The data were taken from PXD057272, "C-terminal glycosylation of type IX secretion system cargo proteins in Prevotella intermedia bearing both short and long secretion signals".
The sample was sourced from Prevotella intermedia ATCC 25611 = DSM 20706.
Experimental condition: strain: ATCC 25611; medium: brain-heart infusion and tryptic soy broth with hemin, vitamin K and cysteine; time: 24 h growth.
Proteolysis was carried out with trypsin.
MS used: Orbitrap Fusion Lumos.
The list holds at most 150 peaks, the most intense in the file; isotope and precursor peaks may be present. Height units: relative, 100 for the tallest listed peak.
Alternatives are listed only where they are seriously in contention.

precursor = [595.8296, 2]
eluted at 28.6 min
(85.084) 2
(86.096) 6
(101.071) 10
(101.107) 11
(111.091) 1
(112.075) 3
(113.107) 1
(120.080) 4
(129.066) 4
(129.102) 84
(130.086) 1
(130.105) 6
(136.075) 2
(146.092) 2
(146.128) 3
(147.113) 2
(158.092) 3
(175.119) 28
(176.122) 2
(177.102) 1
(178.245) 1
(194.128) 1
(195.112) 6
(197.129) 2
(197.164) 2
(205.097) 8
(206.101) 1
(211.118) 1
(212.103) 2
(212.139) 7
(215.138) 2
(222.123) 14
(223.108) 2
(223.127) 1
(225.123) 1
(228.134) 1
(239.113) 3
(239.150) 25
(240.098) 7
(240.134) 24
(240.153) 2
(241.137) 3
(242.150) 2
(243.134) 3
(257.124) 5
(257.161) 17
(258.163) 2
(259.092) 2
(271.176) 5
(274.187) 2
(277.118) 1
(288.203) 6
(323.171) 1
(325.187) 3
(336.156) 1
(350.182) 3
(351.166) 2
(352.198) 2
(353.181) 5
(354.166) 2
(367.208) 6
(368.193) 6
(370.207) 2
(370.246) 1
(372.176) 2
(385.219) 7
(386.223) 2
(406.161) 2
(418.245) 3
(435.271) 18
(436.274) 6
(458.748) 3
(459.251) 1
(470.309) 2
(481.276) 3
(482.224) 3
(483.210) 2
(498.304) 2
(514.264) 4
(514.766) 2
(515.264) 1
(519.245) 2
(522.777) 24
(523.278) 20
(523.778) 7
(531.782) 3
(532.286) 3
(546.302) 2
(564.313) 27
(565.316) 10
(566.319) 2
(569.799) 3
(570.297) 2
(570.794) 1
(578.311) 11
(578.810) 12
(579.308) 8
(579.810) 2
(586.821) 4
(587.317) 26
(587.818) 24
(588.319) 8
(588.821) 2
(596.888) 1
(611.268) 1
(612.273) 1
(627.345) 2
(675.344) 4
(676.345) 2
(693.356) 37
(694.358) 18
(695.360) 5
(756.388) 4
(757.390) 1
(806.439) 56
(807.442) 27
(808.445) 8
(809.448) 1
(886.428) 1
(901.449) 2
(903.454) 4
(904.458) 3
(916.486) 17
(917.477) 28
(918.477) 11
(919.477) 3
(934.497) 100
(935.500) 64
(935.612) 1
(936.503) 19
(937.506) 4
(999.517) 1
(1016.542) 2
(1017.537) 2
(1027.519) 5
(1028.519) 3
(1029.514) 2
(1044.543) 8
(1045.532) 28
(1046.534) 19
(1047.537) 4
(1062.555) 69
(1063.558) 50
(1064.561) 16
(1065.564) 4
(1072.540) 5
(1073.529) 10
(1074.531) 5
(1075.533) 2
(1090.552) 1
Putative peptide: KQQLEEFIR
ID confidence: 99%
Error: -0.7 ppm
Identified fragments: imm. L/I 86.096, imm. Q 101.071, a1 101.107, imm. F 120.080, y1-NH3 158.092, y1 175.119, y1 M+1 176.122, LE-CO internal 215.138, LE-H2O internal 225.123, b2-H2O 239.150, b2-NH3 240.134, b2-H2O M+1 240.153, b2-NH3 M+1 241.137, QL internal 242.150, LE internal 243.134, QQ internal 257.124, b2 257.161, b2 M+1 258.163, EE internal 259.092, y2-NH3 271.176, EF internal 277.118, y2 288.203, LEE-H2O internal 354.166, b3-H2O 367.208, b3-NH3 368.193, QQL internal 370.207, LEE internal 372.176, b3 385.219, b3 M+1 386.223, EEF internal 406.161, y3-NH3 418.245, y3 435.271, y3 M+1 436.274, y7-H2O^2 458.748, y7-H2O^2 M+1 459.251, a4 470.309, b4-NH3 481.276, b4 498.304, LEEF internal 519.245, y8-H2O^2 522.777, y8-H2O^2 M+1 523.278, y8-H2O^2 M+2 523.778, y8^2 531.782, y8^2 M+1 532.286, y4-H2O 546.302, y4 564.313, y4 M+1 565.316, y4 M+2 566.319, precursor-H2O^2 586.821, precursor-NH3^2 587.317, precursor-NH3^2 M+1 587.818, precursor-NH3^2 M+2 588.319, precursor-NH3^2 M+3 588.821, b5 627.345, y5-H2O 675.344, y5-H2O M+1 676.345, y5 693.356, y5 M+1 694.358, y5 M+2 695.360, b6 756.388, b6 M+1 757.390, y6 806.439, y6 M+1 807.442, y6 M+2 808.445, y6 M+3 809.448, b7-NH3 886.428, b7 903.454, b7 M+1 904.458, y7-H2O 916.486, y7-NH3 917.477, y7-NH3 M+1 918.477, y7-NH3 M+2 919.477, y7 934.497, y7 M+1 935.500, y7 M+2 936.503, y7 M+3 937.506, b8-NH3 999.517, b8 1016.542, b8 M+1 1017.537, y8-H2O 1044.543, y8-NH3 1045.532, y8-NH3 M+1 1046.534, y8-NH3 M+2 1047.537, y8 1062.555, y8 M+1 1063.558, y8 M+2 1064.561, y8 M+3 1065.564